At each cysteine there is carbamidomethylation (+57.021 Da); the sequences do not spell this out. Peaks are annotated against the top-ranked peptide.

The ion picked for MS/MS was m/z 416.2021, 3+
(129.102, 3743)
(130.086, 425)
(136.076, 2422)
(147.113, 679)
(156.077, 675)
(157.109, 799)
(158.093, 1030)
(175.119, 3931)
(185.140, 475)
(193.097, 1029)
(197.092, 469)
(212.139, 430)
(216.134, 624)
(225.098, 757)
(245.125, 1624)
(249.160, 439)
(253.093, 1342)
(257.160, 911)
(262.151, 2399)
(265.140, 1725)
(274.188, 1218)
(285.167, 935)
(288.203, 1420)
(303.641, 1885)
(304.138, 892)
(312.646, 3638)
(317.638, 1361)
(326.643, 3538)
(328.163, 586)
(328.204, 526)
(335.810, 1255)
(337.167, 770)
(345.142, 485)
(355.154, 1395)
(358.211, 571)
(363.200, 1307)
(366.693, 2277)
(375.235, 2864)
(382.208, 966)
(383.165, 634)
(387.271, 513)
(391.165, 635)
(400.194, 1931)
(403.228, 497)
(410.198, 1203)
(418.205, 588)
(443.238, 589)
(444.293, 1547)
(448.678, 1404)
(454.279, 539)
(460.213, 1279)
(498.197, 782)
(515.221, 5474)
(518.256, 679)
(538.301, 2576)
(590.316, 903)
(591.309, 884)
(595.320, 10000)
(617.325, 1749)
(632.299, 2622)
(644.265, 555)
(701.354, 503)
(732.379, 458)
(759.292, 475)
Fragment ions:
mz,ion
136.076,imm. Y
157.109,y1-18
158.093,y1-17
175.119,y1
225.098,internal DH-28
245.125,y2-17
253.093,internal DH
262.151,y2
285.167,b2
317.638,b5-18^2
326.643,b5^2
355.154,b6^2
358.211,y3-17
366.693,y6^2
375.235,y3
383.165,b3-17
400.194,b3
410.198,precursor-18^3
498.197,b4-17
515.221,b4
538.301,y4
595.320,y5
732.379,y6
Proposed sequence: RQDDHGYISR
Reliability: 99%
Mods: none
Calculated monoisotopic mass: 1245.5850 Da
Precursor mass error: -0.5 ppm
Cleavages seen: 8 of 9
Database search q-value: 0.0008
Protein's organism: Homo sapiens
Cleavage: one end was not made by the enzyme
Residues whose order the peaks leave open: R1-Q2

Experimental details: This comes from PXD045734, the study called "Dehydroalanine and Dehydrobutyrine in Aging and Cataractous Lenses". The specimen is from Homo sapiens. The enzyme used for digestion was trypsin. Acquisition: HCD on Q Exactive.